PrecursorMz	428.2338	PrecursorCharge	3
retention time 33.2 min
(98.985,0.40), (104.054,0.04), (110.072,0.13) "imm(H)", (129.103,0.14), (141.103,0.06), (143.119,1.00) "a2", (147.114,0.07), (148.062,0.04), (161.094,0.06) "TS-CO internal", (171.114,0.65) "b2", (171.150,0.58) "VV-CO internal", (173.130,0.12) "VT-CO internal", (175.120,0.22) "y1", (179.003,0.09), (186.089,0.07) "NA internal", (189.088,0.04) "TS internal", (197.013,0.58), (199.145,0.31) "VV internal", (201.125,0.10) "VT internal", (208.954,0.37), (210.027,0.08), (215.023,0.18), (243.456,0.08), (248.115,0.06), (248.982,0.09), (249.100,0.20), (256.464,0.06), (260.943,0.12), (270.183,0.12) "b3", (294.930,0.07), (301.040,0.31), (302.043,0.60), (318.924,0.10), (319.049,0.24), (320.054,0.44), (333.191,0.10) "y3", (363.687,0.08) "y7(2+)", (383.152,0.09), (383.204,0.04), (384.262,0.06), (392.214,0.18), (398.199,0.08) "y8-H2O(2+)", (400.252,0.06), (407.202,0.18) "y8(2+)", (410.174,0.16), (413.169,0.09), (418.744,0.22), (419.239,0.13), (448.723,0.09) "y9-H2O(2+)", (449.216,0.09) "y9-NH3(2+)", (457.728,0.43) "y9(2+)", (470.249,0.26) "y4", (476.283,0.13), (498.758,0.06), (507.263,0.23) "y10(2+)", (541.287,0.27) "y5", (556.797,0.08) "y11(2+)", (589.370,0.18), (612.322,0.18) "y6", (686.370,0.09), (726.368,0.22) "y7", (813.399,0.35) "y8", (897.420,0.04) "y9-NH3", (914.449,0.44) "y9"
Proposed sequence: AVVVTSNAAHSAR
Match confidence: 0.99
Molecular formula: C53H91N19O18
Precursor error: +0.5 ppm
Share of listed intensity explained: 53%
Backbone bonds with an ion: 10 of 12
Measured neutral mass: 1281.680 Da
Stretches of unproven order: A1-V2, S11-A12

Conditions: Digestion: trypsin. The measurements were made on Q Exactive.